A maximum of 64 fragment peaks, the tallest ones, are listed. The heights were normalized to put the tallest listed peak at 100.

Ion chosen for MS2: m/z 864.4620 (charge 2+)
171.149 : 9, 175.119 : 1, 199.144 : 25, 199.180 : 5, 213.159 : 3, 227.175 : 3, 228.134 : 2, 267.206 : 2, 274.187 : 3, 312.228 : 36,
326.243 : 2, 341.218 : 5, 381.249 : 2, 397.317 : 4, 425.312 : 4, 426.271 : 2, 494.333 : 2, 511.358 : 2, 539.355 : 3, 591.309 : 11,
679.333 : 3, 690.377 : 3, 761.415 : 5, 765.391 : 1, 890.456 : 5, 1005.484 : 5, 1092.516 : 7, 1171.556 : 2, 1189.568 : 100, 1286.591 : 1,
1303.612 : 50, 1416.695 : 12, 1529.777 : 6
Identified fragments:
mz,ion
171.149,a2
175.119,y1
199.144,b2
199.180,internal LI-CO
213.159,internal VL
227.175,internal LI
228.134,internal IN
274.187,y2
312.228,b3
326.243,internal VLI
341.218,internal LIN
397.317,a4
425.312,b4
511.358,a5
539.355,b5
591.309,y5
690.377,y6
761.415,y7
765.391,y14(2+)
890.456,y8
1005.484,y9
1092.516,y10
1171.556,y11-H2O
1189.568,y11
1286.591,y12-NH3
1303.612,y12
1416.695,y13
1529.777,y14
Possible sequences:
  VVLINPSDEAVSTEVR: firm
Formula: C74H126N20O27
Monoisotopic mass: 1726.9101 Da
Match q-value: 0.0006
Protein: Microtubule-associated protein 1B (Map1b, P14873)
Observed mass: 1726.909 Da
Cleavage: one end was not made by the enzyme

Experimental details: The analysed material came from Mus musculus. Experimental condition: material: RNA pull-down eluate from differentiated neuronal cell lysate; extract: desthiobiotinylated RNA affinity purification. The protease here was trypsin. The instrument used was Q Exactive HF. The software merged each recognised isotope cluster into one peak at charge 1.